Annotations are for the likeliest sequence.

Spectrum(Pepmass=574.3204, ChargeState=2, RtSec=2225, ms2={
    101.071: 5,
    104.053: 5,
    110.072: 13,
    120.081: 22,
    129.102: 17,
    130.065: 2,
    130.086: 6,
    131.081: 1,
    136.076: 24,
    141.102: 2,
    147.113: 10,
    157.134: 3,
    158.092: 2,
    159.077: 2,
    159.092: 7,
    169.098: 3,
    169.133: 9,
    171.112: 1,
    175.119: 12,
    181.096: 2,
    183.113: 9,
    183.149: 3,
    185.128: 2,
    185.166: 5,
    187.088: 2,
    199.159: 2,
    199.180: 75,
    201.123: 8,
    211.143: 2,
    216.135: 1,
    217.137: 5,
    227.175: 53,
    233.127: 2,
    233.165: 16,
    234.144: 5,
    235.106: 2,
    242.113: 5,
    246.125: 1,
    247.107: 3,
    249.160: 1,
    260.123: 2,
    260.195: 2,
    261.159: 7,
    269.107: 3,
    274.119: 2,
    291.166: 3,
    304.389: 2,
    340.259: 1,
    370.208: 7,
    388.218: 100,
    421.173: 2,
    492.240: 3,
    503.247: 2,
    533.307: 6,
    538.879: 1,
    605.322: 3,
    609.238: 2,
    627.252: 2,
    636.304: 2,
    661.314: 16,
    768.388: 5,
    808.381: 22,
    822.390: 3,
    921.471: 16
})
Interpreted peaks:
- y1 +K, 147.11
- y2 +S, 234.14
- y3 +G, 291.17
- y4 +P, 388.22
- y5 +D, 503.25
- y7 +SA, 661.31
- y8 +F, 808.38
- y9 +I, 921.47
- b2 +LI, 227.18
- b3 +I, 340.26
- y1-H2O, 129.10
- y1-NH3, 130.09
- y2-H2O, 216.14
- y4-H2O, 370.21
- a2, 199.18
- internal-SA-CO, 131.08
- internal-SA, 159.08
- internal-IF-CO, 233.17
- internal-FS, 235.11
- internal-PGS, 242.11
- internal-IF, 261.16
- internal-FSAD, 421.17
- Imm-F, 120.08
Top candidate: LIIFSADPGSK
Confidence: firm
Mods: none; Formula: C53H86N12O16; Theoretical neutral mass: 1146.6285 Da; Precursor error: -1.9 ppm; Explained intensity: 69%; Bonds covered: 8 of 10; Protein match: K Homology domain-containing protein (PCOR1329_LOCUS66538, A0ABN9WEC0); Location: 190-200; Stretches of unproven order: S5-A6

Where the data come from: The specimen is from Prorocentrum donghaiense. The sample: material: cells (field phytoplankton); setting: coastal sea, dinoflagellate bloom area; extract: tryptic peptides, high-pH reversed-phase fraction. Proteins were proteolysed with trypsin. Measured on Q Exactive HF (HCD).